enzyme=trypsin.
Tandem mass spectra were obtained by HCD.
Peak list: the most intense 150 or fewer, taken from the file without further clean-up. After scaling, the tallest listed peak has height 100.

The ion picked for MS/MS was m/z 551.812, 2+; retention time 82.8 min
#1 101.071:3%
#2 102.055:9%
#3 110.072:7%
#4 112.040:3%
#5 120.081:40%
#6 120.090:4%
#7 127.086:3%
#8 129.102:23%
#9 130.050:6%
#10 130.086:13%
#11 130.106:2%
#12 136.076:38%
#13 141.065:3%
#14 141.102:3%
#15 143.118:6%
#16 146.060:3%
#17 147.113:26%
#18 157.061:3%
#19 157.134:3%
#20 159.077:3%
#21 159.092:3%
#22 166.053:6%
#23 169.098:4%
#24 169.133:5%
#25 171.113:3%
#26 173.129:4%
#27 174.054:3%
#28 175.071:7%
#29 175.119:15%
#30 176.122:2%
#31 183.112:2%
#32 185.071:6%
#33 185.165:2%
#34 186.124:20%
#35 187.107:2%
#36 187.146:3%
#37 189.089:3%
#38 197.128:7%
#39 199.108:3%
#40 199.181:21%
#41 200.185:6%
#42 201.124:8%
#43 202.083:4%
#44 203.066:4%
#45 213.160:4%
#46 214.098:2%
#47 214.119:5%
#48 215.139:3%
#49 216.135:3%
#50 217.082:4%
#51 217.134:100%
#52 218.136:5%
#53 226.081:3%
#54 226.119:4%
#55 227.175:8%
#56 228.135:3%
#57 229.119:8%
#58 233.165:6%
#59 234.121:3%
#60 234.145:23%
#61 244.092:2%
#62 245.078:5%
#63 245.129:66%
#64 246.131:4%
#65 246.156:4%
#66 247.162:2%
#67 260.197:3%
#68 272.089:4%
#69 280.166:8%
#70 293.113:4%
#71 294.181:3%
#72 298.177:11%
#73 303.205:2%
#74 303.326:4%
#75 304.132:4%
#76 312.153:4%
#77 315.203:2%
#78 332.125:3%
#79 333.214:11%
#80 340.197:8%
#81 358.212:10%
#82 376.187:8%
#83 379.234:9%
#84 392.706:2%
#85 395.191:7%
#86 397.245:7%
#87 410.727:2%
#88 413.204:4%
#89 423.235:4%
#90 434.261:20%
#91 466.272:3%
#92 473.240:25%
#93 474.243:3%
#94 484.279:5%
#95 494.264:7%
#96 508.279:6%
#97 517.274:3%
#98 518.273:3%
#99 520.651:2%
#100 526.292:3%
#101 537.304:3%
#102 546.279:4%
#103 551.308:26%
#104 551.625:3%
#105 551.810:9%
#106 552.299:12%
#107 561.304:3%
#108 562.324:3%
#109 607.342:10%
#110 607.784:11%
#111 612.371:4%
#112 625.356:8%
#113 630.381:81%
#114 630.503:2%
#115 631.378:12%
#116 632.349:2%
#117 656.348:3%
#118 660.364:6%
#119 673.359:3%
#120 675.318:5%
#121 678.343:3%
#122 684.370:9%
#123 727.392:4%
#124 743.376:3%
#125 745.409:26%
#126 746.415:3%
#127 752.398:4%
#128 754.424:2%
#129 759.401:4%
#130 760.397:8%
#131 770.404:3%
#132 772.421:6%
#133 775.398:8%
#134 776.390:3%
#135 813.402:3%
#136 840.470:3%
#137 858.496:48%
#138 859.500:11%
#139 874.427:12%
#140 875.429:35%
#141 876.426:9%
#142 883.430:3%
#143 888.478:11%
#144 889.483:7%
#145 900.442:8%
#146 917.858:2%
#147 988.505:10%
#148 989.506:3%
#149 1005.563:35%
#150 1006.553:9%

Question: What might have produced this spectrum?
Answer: PFLDPVTVSK, high

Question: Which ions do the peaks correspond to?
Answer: 147.113 y1, 234.145 y2, 333.214 y3, 434.261 y4, 630.381 y6, 745.409 y7, 858.496 y8, 1005.563 y9, 245.129 b2, 358.212 b3, 473.240 b4, 770.404 b7, 129.102 y1-H2O, 130.086 y1-NH3, 216.135 y2-H2O, 315.203 y3-H2O, 612.371 y6-H2O, 727.392 y7-H2O, 752.398 b7-H2O, 217.134 a2, 551.810 precursor²⁺, 169.098 int. VS-H2O, 169.133 int. PV-CO, 173.129 int. VT-CO, 183.112 int. VT-H2O, 187.107 int. VS, 197.128 int. PV, 201.124 int. VT, 229.119 int. LD, 280.166 int. PVT-H2O, 298.177 int. PVT, 312.153 int. DPV, 376.187 int. FLD, 397.245 int. PVTV, 413.204 int. DPVT, 484.279 int. PVTVS, 120.081 imm F, 130.106 y1-H2O+i, 218.136 a2+i, 246.131 b2+i, 474.243 b4+i, 746.415 y7+i, 859.500 y8+i